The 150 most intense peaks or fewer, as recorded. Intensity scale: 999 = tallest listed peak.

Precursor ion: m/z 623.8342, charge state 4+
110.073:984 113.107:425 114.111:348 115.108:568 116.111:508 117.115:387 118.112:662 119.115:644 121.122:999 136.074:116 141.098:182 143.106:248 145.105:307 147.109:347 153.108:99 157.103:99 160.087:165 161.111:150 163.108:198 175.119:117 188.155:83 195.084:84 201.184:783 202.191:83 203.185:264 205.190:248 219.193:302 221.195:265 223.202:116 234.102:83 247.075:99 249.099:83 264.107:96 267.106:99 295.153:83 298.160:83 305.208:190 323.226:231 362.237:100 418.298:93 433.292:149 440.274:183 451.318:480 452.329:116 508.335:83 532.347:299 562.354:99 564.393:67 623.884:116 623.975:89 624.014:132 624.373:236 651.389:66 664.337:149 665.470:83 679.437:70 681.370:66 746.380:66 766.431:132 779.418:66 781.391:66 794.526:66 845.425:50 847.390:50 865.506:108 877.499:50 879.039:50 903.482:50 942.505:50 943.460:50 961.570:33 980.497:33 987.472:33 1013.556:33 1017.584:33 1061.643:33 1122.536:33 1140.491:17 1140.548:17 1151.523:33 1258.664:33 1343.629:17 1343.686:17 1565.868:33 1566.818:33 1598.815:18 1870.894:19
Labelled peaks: 121.12 (reporter) | 110.07 (immonium H) | 118.11 (reporter) | 119.12 (reporter) | 115.11 (reporter) | 116.11 (reporter) | 451.32 (y1) | 113.11 (reporter) | 117.12 (reporter) | 114.11 (reporter) | 532.35 (b2) | 664.34 (b9++) | 766.43 (b4) | 136.07 (immonium Y) | 418.30 (b1) | 564.39 (y2) | 903.48 (b5) | 942.51 (b6-H2O)
Proposed sequence: (itraq8)-LNFSHGTHEYHAETIK(itraq8)
Probability: 0.90
Modifications: an iTRAQ 8-plex tag on the N-terminus and an iTRAQ 8-plex tag on K16
Chemical formula: C98[13C]14H170N30[15N]2O32
Mass error: +0.3 ppm
Bonds covered: 7 of 15
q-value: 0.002
From protein: Pyruvate kinase PKM (PKM, P14618)
Location: 74-89
Species: Homo sapiens
Neutral mass: 2491.308 Da
Order not shown by the fragments: F3-S4, G6-E9, Y10-T14

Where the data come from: The sample was sourced from Homo sapiens. The sample: strain: Calu-3; material: cells. Proteins were cut into peptides with trypsin. These spectra were measured on TripleTOF 5600.